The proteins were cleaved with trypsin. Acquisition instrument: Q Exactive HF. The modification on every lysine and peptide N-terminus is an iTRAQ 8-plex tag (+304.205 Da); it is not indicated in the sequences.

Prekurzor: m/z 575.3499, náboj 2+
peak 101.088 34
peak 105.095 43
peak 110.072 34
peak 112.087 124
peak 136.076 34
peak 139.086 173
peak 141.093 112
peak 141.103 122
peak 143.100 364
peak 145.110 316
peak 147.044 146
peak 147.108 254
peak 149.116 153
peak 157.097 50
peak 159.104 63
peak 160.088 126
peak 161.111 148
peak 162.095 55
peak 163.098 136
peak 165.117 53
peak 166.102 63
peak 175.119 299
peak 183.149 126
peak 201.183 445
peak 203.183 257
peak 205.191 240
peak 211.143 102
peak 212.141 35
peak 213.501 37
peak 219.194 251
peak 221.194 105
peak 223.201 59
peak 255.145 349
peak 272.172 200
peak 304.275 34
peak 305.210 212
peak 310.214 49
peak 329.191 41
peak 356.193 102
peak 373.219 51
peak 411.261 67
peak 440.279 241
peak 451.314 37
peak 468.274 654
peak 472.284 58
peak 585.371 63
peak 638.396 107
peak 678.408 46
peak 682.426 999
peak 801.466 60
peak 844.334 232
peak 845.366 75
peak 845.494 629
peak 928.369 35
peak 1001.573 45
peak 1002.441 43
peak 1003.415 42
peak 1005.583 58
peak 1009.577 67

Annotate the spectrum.
y6 682.426
b1 468.274
y2-17 255.145
y1 175.119
a1 440.279
cleaved tag 305.210
y2 272.172
immonium R-17 112.087
y3-17 356.193
internal PIVT 411.261
y5 585.371
y4 472.284
y3 373.219
internal PIV 310.214
b3 678.408
immonium Y 136.076

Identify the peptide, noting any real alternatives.
- YPIVTPR (99%)

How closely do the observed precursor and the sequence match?
We calculate m/z 575.3503, so the error is -0.7 ppm.

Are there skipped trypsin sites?
Missed sites: 0.

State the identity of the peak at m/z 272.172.
m/z 272.172 is y2: the last 2 residues (PR), charge 1+.